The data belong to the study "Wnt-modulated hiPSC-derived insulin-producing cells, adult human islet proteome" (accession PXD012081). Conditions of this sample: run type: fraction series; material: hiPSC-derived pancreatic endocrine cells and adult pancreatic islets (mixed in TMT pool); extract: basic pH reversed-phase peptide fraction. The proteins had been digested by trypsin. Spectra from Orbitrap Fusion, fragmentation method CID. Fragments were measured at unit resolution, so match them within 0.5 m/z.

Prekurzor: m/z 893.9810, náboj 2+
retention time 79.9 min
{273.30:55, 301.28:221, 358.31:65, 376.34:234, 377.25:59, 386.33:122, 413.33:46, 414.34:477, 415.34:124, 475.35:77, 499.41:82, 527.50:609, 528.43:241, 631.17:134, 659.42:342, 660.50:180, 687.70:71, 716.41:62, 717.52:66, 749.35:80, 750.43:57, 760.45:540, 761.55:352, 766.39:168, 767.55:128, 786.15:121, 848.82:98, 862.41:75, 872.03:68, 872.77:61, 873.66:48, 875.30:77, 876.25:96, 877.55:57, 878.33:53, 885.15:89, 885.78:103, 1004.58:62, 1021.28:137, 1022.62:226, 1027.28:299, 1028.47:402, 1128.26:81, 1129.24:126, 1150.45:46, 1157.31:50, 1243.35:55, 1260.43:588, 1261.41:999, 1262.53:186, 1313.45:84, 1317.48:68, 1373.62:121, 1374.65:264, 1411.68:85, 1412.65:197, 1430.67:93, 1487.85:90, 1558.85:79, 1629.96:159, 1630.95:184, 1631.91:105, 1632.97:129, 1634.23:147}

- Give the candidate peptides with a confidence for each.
  (tmt)-QLC(cam)FQDQYVK(tmt)
ID confidence: 99%

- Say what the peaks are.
  376.34 [y1] | 377.25 [y1 isotope] | 475.35 [y2] | 631.17 [b3] | 749.35 [y4-NH3] | 760.45 [b4-H2O] | 766.39 [y4] | 885.15 [precursor-H2O 2+] | 1021.28 [b6] | 1411.68 [b9] | 1412.65 [y9-NH3]

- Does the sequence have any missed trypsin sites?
  None were missed.